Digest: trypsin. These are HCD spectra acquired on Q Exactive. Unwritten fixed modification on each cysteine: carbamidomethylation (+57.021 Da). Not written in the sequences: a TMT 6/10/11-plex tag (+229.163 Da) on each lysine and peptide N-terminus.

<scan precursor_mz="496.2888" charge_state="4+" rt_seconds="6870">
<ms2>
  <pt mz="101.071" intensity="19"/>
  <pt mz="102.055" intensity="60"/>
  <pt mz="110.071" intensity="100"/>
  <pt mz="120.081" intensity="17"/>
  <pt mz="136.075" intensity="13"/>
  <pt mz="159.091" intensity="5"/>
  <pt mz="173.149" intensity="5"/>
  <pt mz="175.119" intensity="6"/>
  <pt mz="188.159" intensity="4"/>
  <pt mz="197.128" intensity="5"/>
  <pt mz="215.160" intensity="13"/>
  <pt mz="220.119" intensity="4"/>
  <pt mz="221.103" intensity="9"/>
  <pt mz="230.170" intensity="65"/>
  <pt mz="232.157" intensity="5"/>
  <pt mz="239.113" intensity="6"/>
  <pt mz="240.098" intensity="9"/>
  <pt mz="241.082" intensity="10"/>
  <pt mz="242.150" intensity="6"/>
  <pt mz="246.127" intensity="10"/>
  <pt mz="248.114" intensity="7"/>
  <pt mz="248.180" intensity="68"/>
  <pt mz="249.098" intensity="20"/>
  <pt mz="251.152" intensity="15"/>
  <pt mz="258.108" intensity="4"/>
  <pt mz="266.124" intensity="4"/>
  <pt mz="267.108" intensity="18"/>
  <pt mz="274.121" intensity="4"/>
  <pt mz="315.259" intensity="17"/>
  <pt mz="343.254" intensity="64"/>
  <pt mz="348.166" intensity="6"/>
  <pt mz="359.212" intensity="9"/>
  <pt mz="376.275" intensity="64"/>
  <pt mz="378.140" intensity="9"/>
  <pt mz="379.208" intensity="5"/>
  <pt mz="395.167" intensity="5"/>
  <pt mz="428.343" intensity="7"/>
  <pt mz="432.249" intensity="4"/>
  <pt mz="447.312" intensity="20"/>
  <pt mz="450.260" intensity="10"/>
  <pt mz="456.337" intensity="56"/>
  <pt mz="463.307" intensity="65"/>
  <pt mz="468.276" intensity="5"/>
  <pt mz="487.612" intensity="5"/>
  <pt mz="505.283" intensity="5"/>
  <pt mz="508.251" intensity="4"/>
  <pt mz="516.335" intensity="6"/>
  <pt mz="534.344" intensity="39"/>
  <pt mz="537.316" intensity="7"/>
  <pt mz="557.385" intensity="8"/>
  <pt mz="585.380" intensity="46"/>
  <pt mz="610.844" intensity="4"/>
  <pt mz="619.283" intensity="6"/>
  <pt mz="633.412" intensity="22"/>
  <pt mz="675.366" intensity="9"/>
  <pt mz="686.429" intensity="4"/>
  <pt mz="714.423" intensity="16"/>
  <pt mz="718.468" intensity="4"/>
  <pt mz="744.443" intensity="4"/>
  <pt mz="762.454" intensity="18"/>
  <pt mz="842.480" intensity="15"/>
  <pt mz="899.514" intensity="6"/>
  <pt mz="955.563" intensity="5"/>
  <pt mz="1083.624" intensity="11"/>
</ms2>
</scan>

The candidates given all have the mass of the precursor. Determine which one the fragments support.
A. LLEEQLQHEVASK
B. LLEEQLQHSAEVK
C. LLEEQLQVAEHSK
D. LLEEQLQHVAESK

Choice A (LLEEQLQHEVASK). Matches among the b and y ions: 17 for A, 12 for B, 12 for C and 14 for D.

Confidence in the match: near certain, 99%
Fragment matches: y1 = 376.275 | y2 = 463.307 | y2^2+ = 232.157 | y3 = 534.344 | y4 = 633.412 | y5 = 762.454 | y6 = 899.514 | y6^2+ = 450.260 | b1 = 343.254 | b2 = 456.337 | b3 = 585.380 | b4 = 714.423 | b5 = 842.480 | b6 = 955.563 | b7 = 1083.624 | b8^2+ = 610.844 | b9^2+ = 675.366 | y3-18 = 516.335 | y5-18 = 744.443 | y7-18^2+ = 505.283 | a1 = 315.259 | a2 = 428.343 | a3 = 557.385 | a4 = 686.429 | internal-HE-28 = 239.113 | internal-EQ-18 = 240.098 | internal-QL = 242.150 | internal-HE-18 = 249.098 | internal-EQ = 258.108 | internal-QH = 266.124 | internal-HE = 267.108 | internal-LQH = 379.208 | internal-QHE = 395.167 | internal-LQHE = 508.251 | Q immonium = 101.071 | E immonium = 102.055 | H immonium = 110.071 | whole tag = 230.170